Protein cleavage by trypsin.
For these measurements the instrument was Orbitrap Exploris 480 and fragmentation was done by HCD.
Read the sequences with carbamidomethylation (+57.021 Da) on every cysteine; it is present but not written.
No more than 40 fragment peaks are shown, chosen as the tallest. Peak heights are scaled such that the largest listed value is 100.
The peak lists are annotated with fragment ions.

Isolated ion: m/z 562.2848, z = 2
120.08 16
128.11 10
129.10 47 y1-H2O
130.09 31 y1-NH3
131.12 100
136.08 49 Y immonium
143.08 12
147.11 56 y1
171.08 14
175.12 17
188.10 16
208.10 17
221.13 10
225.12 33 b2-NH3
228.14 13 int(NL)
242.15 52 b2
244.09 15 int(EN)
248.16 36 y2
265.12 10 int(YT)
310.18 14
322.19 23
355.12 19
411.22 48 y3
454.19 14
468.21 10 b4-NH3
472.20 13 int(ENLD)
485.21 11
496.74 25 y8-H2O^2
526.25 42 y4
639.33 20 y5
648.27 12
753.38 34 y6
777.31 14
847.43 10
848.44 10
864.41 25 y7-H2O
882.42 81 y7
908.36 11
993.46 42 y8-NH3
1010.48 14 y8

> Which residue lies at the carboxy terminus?
The residue is lysine (K).

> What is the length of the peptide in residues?
A total of 9 residues.

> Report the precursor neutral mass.
1122.555 Da, the result of (m/z minus 1.00728) times 2.

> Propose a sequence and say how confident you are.
LQENLDYTK (almost certain, 99%)

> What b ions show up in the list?
b2.